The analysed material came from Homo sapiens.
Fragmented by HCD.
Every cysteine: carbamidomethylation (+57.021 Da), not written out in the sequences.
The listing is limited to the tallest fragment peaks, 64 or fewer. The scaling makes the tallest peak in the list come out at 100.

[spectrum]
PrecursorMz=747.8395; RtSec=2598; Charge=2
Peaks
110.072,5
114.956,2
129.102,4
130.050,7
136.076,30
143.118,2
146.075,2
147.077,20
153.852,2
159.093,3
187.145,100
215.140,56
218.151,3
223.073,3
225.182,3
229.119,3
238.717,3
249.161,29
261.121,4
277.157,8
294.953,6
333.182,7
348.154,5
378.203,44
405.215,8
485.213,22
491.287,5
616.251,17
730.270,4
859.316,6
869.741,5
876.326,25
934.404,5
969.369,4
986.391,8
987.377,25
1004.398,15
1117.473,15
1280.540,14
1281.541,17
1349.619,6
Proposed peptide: TIYLQEMMHSNQ [99%]
Modifications: none | Chemical formula: C63H99N17O21S2 | Matched intensity: 88% | Bond coverage: 9 of 11 | Source protein: Probable ATP-dependent RNA helicase DDX20 (DDX20, Q9UHI6) | Position in protein: 813-824 | Organism: Homo sapiens | Order not shown by the fragments: T1-I2, E6-M7
Assignments: 187.145 -> a2+, 215.140 -> b2+, 378.203 -> b3+, 136.076 -> imm(Y), 249.161 -> IY-CO internal, 987.377 -> y8-NH3+, 876.326 -> y7+, 485.213 -> y4+, 147.077 -> y1+, 1281.541 -> y10+ isotope, 616.251 -> y5+, 1004.398 -> y8+, 1117.473 -> y9+, 1280.540 -> y10+, 405.215 -> YLQ internal, 986.391 -> y8-H2O+, 277.157 -> IY internal, 130.050 -> y1-NH3+, 859.316 -> y7-NH3+, 348.154 -> y3+, 491.287 -> b4+, 110.072 -> imm(H), 261.121 -> y2+, 730.270 -> y6-NH3+